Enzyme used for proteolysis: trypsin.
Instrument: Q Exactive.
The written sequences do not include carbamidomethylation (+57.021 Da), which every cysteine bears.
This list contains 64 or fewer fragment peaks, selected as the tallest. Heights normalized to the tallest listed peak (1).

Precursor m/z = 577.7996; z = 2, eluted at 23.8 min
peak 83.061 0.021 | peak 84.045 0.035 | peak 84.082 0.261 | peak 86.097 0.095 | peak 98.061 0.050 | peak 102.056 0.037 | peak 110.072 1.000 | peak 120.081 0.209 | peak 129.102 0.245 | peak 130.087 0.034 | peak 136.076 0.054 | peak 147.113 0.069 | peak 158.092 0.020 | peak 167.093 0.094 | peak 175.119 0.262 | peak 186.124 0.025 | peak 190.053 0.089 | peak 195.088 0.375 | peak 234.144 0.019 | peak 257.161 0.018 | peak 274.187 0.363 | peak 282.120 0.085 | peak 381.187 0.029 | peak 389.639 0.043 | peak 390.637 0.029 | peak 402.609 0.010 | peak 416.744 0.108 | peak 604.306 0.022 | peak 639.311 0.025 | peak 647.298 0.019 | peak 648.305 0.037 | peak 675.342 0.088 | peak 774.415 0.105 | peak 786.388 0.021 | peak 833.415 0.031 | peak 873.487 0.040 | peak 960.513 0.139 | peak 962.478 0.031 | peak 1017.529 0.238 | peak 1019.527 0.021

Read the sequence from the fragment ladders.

The precursor at m/z 577.7996 with charge 2+ has a neutral mass of 1153.585 Da.

Beginning at water plus a proton (19.018), read the y ions from the C-terminus:
y1 175.119: +156.101 = R
y2 274.187: +99.068 = V
y 604.306: +330.119 = a stretch that the mass alone does not identify
y 675.342: +71.036 = A
y 774.415: +99.073 = V
y 873.487: +99.072 = V
y 960.513: +87.026 = S
y 1017.529: +57.016 = G
From the last y ion up to MH+: 137.06 = H

Stepping through the b ions from the N-terminus, beginning from a proton (1.007):
b2 195.088: +194.081 = a gap, perhaps G + H
b3 282.120: +87.032 = S
b4 381.187: +99.067 = V

Reading, N- to C-terminus: HGSVVA[330.119 Da]VR (unresolved stretches are given as masses).

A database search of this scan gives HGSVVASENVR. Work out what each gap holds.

SEN accounts for the 330.119 gap (calc. 330.118).
The peptide's calculated mass is 1153.584 Da.

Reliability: confident
Peak annotations: Imm-E-H2O at 84.045, Imm-E at 102.056, Imm-H at 110.072, y1-NH3 at 158.092, a2 at 167.093, y1 at 175.119, b2 at 195.088, y2-NH3 at 257.161, y2 at 274.187, b3 at 282.120, b4 at 381.187, y5 at 604.306, y6 at 675.342, y7 at 774.415, y8 at 873.487, y9 at 960.513, b10-H2O at 962.478, y10 at 1017.529